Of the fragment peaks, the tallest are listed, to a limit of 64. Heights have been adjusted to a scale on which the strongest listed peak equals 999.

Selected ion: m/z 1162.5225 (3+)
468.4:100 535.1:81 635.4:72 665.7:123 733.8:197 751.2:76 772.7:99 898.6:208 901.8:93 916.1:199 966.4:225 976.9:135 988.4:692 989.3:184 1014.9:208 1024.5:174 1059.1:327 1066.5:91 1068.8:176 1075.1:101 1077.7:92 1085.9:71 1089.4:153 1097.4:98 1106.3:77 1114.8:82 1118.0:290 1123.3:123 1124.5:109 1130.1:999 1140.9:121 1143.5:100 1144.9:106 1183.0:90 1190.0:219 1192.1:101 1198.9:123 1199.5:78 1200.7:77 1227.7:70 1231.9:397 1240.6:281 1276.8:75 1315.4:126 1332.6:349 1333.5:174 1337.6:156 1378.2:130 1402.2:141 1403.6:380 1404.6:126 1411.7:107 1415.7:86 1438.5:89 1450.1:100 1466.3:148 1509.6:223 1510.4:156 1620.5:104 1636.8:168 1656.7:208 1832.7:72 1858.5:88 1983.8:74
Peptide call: LTPRPS[Phospho]PS[Phospho]PMIESTPMSIAGDATPLLDEMDR
Certainty: 0.65
Other possibilities: LT[Phospho]PRPSPS[Phospho]PMIESTPMSIAGDATPLLDEMDR 0.10; LT[Phospho]PRPS[Phospho]PSPMIESTPMSIAGDATPLLDEMDR 0.10
Assigned peaks, assuming the first:
988.4 y8
1089.4 y9 +T
1332.6 y12 +GDA
1403.6 y13 +A
1075.1 y20++
1509.6 y27++
1059.1 y28+++ +R
468.4 b4
1337.6 b11
733.8 b12++ +E
1077.7 b19++
1106.3 b20++ +G
1198.9 b22++ +DA
1656.7 b30++
1143.5 y10-NH3
1114.8 b21-H3PO4++
1190.0 b22-H2O++
1200.7 b23-H3PO4++
1240.6 b23-H2O++
1402.2 b26-H2O++
976.9 b17-NH3++ or b17-H2O++
1130.1 precursor-H3PO4+++
989.3 y8 isotope
1333.5 y12 isotope
1404.6 y13 isotope

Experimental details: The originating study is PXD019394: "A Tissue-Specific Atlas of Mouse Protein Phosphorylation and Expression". Species sampled: Mus musculus. Sample details: run type: fraction series; material: testis; extract: phosphopeptides, SCX-IMAC enrichment; fraction: 4. Digest: trypsin. The spectra come from LTQ Orbitrap, and fragmentation was by CID. The fragment scans are low resolution (about ±0.5 m/z).